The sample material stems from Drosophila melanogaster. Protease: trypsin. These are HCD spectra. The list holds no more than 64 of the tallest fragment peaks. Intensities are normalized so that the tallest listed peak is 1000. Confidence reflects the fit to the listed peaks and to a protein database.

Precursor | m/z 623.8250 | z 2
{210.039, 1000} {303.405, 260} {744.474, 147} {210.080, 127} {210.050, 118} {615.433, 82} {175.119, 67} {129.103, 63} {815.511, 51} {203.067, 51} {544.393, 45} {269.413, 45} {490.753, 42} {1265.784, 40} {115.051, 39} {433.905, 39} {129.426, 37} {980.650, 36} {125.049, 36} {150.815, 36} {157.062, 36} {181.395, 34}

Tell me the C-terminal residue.
Arginine (R).

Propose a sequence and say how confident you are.
SDDNAEALKKR, 0.99

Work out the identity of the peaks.
- 744.474: y6
- 615.433: y5
- 175.119: y1
- 815.511: y7
- 203.067: b2
- 544.393: y4

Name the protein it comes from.
Adenylate kinase 2 (Ak2, Q9U915), residues 179 to 189.

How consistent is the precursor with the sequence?
The m/z should be 623.8229 in theory, so the error is +3.3 ppm.

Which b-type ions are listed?
b2.